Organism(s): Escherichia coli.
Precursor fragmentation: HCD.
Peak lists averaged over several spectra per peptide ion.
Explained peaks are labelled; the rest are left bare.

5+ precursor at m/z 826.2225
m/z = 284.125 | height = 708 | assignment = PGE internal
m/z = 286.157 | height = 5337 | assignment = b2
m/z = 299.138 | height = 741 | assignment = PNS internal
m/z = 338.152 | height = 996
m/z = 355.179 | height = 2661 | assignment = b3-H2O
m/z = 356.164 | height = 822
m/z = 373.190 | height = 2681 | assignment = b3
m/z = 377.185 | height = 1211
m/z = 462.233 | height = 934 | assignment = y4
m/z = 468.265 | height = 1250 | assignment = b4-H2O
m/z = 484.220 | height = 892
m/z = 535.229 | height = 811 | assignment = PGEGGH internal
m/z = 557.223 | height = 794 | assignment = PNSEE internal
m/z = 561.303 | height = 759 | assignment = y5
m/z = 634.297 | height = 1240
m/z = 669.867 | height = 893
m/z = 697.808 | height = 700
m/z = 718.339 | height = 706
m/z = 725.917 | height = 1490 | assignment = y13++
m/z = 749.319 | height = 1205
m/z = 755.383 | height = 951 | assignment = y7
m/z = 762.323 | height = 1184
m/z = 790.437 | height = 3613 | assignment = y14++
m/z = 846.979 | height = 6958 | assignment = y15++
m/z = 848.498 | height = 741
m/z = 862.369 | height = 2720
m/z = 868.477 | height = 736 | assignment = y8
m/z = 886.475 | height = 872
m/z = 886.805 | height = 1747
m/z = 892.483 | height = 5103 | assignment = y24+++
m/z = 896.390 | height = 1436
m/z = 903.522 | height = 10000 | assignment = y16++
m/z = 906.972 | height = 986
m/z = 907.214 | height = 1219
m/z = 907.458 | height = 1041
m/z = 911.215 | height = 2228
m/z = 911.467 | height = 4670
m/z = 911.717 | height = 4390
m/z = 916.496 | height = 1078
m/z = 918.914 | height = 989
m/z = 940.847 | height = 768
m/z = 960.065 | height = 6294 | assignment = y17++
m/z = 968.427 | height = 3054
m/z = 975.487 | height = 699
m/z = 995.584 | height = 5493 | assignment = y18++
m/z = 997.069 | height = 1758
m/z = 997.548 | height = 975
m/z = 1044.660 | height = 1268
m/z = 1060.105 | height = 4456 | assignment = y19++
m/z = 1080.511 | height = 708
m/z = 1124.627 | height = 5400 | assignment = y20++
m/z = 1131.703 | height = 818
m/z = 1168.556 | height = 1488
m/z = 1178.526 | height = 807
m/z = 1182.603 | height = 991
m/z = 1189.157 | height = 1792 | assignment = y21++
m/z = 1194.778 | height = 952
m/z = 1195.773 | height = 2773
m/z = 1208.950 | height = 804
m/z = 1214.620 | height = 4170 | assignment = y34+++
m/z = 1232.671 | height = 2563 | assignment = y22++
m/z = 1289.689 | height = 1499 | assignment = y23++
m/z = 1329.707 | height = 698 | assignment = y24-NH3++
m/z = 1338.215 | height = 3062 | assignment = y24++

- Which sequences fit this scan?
  WVSLPGEGGHVDFAPNSEEEAIILEILRAEIGHVSAER, 99%